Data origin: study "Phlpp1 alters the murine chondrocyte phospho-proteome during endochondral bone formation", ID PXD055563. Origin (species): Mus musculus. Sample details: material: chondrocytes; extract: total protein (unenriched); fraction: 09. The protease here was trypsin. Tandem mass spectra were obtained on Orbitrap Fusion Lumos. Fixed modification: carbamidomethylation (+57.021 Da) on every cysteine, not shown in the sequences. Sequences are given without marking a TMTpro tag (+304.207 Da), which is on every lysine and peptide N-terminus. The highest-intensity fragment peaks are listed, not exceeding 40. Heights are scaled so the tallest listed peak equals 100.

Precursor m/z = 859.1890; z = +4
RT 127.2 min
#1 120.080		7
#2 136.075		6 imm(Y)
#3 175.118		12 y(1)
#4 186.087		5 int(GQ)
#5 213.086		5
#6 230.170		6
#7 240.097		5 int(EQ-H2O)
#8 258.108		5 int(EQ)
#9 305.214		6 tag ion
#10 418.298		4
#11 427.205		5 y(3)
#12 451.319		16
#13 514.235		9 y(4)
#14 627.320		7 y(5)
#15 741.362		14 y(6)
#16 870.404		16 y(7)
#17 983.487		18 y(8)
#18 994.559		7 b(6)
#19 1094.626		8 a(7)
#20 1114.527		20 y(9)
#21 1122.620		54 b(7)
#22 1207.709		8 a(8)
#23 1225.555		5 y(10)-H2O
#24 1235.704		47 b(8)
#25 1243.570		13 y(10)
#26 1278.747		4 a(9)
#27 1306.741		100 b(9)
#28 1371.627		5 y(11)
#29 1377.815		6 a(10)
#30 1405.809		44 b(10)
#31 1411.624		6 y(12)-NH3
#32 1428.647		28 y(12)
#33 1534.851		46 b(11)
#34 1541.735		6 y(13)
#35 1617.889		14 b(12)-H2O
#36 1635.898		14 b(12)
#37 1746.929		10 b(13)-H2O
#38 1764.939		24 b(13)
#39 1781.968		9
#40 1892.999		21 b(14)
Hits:
1. RLEAGYQIAVETEQIGQEMLENLSHDR - 99%
Elemental formula: C140[13C]7H238N40[15N]2O50S
Calculated mass: 3432.7268 Da
Precursor error: +0.0 ppm
Backbone bonds with an ion: 20 of 26
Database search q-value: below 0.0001
From protein: Vesicle transport through interaction with t-SNAREs homolog 1A (Vti1a, O89116)
Position in protein: 131-157
Protein's organism: Mus musculus
Measured neutral mass: 3432.727 Da